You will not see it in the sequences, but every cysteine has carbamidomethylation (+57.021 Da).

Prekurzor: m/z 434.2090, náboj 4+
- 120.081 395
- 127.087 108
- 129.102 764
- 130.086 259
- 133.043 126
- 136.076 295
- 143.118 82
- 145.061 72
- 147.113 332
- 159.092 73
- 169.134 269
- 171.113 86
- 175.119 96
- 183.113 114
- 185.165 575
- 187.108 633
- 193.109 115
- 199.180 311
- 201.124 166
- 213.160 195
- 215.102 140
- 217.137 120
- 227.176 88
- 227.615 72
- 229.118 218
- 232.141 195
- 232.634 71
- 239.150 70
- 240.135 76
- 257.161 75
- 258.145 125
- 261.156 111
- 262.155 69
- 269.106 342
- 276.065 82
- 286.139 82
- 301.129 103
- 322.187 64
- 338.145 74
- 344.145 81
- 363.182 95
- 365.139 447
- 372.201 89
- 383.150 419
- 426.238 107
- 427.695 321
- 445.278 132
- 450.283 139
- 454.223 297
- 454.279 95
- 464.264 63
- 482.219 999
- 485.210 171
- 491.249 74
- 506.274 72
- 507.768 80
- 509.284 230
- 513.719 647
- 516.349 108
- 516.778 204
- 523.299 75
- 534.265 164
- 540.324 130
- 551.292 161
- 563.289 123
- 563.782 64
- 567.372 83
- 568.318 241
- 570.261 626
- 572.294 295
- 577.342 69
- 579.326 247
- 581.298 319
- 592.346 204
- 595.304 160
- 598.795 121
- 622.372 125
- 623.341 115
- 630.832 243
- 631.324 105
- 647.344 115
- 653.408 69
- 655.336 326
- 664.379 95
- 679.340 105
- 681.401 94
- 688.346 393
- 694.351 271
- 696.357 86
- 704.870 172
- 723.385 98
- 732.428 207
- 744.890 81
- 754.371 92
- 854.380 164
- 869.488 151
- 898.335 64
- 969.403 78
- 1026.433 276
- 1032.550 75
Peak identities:
482.219: b4+
129.102: y1-H2O+
513.719: y8++
570.261: y9++
365.139: b3-H2O+
383.150: b3+
120.081: imm F
269.106: b2+
147.113: y1+
427.695: y6++
454.223: a4+
1026.433: y8+
694.351: y5+
130.086: y1-NH3+
579.326: y4+
485.210: y7++
854.380: y6+
595.304: b5+
450.283: y3+
133.043: imm C(cam)
286.139: int. LGD
969.403: y7+
Top hit: HMNVILGDCDEFRK
Reliability: 99%
Precursor mass error: +2.5 ppm | Share of listed intensity explained: 40% | Backbone bonds with an ion: 11 of 13 | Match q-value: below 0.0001 | Source protein: Small nuclear ribonucleoprotein-associated protein (NEMVEDRAFT_v1g176237, A7T1G2) | Location: 38-51 | Taxon: Nematostella vectensis | Measured neutral mass: 1732.807 Da | Residues whose order the peaks leave open: H1-M2, F12-R13

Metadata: Material from Nematostella vectensis was analysed. Protease: trypsin. MS2 spectra: HCD, acquired on Q Exactive.